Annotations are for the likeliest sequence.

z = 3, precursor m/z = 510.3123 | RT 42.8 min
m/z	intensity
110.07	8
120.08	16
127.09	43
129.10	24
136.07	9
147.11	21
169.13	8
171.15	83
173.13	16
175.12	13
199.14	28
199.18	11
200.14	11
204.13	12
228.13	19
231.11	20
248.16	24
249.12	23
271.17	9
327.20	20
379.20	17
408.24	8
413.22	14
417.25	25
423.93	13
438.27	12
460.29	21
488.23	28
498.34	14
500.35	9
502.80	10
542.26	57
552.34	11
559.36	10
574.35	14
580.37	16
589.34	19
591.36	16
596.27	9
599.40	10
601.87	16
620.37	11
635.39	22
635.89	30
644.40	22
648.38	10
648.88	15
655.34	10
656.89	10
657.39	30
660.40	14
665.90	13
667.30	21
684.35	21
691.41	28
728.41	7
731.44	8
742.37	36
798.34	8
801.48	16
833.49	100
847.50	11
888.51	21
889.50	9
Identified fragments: {"immonium H": 110.07, "a2": 171.15, "y1": 175.12, "b2": 199.14, "y2-NH3": 271.17, "b3": 327.20, "y7-H2O 2+": 408.24, "y7 2+": 417.25, "y4": 498.34, "y8 2+": 502.80, "y9 2+": 552.34, "y10 2+": 601.87, "y11-H2O 2+": 656.89, "y11-NH3 2+": 657.39, "y11 2+": 665.90, "y7": 833.49}
Match: VVQVVK(carb)PHTPLIR, probable
Theoretical neutral mass: 1527.9249 Da
Precursor mass error: -6.4 ppm
Explained intensity: 32%
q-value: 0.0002
From protein: Alpha-ketoglutarate dehydrogenase component 4 (KGD4, P82909)
Location: 12-24
Taxon: Homo sapiens
Precursor neutral mass: 1527.915 Da

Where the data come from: Organism: Homo sapiens. The sample: material: colon biopsy tissue; clinical group: severe ulcerative colitis; treatment: none (no infliximab history). Digestion was done with trypsin. MS/MS on Orbitrap Exploris 480, fragmentation by HCD.